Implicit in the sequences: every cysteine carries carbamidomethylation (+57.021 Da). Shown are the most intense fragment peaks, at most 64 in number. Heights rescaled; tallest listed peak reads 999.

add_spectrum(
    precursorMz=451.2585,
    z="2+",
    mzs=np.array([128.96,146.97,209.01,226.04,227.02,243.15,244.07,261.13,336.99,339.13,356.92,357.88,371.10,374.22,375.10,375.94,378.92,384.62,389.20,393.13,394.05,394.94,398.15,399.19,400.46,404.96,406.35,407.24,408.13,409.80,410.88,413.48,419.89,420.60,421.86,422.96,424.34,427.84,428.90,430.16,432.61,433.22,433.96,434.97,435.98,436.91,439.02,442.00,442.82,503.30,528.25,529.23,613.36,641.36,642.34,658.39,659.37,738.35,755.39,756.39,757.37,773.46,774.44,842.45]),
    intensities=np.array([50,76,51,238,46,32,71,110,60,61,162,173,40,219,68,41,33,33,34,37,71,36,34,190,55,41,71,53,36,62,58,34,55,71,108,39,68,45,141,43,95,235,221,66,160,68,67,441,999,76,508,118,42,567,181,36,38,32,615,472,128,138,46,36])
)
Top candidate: RIEELNK
Probability: 0.60
Alternative assignments: other, 0.40
Measured neutral mass: 900.502 Da
Fragment annotation: 244.07: y2-17 | 261.13: y2 | 374.22: y3 | 375.10: y3+i | 399.19: b3 | 442.00: prec-18^2 | 503.30: y4 | 528.25: b4 | 529.23: b4+i | 613.36: a5 | 641.36: b5 | 642.34: b5+i | 738.35: b6-17 | 755.39: b6

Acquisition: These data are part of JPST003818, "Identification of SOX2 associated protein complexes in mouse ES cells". The analysed material came from Mus musculus. Recorded for this sample: strain: E14 embryonic stem cells; material: whole-cell extract; genotype: stable expression of Flag-HA-tagged SOX2; treatment: pull-down bait: Flag-HA-SOX2; extract: tandem affinity purification (anti-Flag M2, anti-HA), SDS-PAGE gel band. Proteolysis was carried out with trypsin. Spectrometer: LTQ Orbitrap Velos Pro. Expect fragment mass errors of up to 0.5 m/z.